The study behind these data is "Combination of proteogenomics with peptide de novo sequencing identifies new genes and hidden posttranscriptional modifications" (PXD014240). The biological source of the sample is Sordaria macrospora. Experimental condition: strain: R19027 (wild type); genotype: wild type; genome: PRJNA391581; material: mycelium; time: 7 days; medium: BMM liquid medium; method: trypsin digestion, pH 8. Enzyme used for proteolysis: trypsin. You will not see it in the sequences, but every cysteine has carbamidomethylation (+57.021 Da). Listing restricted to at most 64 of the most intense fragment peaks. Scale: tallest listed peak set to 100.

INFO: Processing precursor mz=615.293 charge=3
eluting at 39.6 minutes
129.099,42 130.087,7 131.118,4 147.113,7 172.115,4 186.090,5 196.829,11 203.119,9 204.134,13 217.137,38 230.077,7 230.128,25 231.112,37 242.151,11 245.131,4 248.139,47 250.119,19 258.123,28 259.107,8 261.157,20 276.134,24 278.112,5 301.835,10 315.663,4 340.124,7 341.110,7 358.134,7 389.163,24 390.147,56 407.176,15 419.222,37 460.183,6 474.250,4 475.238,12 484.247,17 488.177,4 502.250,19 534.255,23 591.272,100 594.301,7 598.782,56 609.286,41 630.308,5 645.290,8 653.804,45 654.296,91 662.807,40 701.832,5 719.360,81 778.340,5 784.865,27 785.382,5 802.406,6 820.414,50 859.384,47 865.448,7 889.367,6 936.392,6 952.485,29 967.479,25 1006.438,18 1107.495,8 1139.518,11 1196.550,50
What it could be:
#1 QFMIQGGDFTKGDGTGGK (0.99)
Calculated monoisotopic mass: 1842.8570 Da
Bond coverage: 14 of 17
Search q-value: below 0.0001
Protein match: Peptidyl-prolyl cis-trans isomerase (SMACR_07541, A0A8S8ZZB6)
Protein's organism: Sordaria macrospora
Precursor neutral mass: 1842.857 Da
Order not fixed by the main ion series: Q1-F2, G7-D8, G14-T15
Annotated peaks:
  130.087 y1-17
  147.113 y1
  204.134 y2
  217.137 int(MI-28)
  230.077 int(GGD)
  242.151 int(IQ)
  245.131 int(MI)
  248.139 a2
  258.123 b2-18
  259.107 b2-17
  261.157 y3
  276.134 b2
  358.134 int(QGGD)
  389.163 b3-18
  390.147 b3-17
  407.176 b3
  419.222 y5
  475.238 y10-18^2+
  484.247 y10^2+
  502.250 b4-18
  534.255 y6
  591.272 y7
  598.782 y13^2+
  609.286 prec-18^3+
  630.308 b5-18
  653.804 y14-18^2+
  654.296 y14-17^2+
  662.807 y14^2+
  719.360 y8
  784.865 y16^2+
  802.406 y9-18
  820.414 y9
  859.384 b8-18
  967.479 y10
  1006.438 b9-18
  1107.495 b10-18
  1139.518 y12
  1196.550 y13